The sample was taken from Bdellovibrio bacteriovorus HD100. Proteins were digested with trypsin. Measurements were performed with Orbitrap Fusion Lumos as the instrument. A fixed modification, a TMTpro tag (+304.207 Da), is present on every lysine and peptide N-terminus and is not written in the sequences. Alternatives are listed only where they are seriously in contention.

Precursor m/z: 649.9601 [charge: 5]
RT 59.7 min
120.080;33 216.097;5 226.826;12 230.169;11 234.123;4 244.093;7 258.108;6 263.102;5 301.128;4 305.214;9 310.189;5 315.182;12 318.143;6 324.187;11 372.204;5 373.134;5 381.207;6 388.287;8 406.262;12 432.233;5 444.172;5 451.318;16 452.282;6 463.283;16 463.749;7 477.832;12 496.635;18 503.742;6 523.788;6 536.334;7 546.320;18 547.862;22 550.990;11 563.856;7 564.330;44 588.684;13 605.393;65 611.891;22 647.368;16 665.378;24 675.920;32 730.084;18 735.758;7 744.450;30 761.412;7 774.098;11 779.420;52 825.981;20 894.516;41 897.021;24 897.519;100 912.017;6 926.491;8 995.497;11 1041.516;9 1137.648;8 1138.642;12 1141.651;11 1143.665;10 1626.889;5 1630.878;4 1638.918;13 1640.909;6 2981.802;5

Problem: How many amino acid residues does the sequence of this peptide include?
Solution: Number of residues: 21.

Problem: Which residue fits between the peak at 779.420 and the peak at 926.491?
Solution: With a residue mass of 147.068, phenylalanine (F) matches the gap of 147.071.

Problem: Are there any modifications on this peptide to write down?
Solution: No modifications to list.

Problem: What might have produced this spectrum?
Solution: TGTTNFDQEALLYHQQGKPGK
How sure: high

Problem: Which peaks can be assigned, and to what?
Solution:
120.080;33 [imm. F] 216.097;5 [int(TN)] 226.826;12 [?] 230.169;11 [?] 234.123;4 [?] 244.093;7 [int(DQ)] 258.108;6 [int(QE)] 263.102;5 [int(FD)] 301.128;4 [int(YH)] 305.214;9 [whole tag] 310.189;5 [?] 315.182;12 [?] 318.143;6 [?] 324.187;11 [?] 372.204;5 [?] 373.134;5 [int(DQE)] 381.207;6 [?] 388.287;8 [?] 406.262;12 [b1] 432.233;5 [?] 444.172;5 [int(DQEA)] 451.318;16 [y1] 452.282;6 [?] 463.283;16 [b2] 463.749;7 [?] 477.832;12 [?] 496.635;18 [y8³⁺] 503.742;6 [?] 523.788;6 [?] 536.334;7 [a3] 546.320;18 [b3-H2O] 547.862;22 [y5²⁺] 550.990;11 [y9³⁺] 563.856;7 [?] 564.330;44 [b3] 588.684;13 [y10³⁺] 605.393;65 [y3] 611.891;22 [y6²⁺] 647.368;16 [b4-H2O] 665.378;24 [b4] 675.920;32 [y7²⁺] 730.084;18 [?] 735.758;7 [y14³⁺] 744.450;30 [y8²⁺] 761.412;7 [b5-H2O] 774.098;11 [y15³⁺] 779.420;52 [b5] 825.981;20 [y9²⁺] 894.516;41 [?] 897.021;24 [?] 897.519;100 [?] 912.017;6 [?] 926.491;8 [b6] 995.497;11 [?] 1041.516;9 [b7] 1137.648;8 [?] 1138.642;12 [?] 1141.651;11 [?] 1143.665;10 [?] 1626.889;5 [?] 1630.878;4 [?] 1638.918;13 [?] 1640.909;6 [?] 2981.802;5 [?]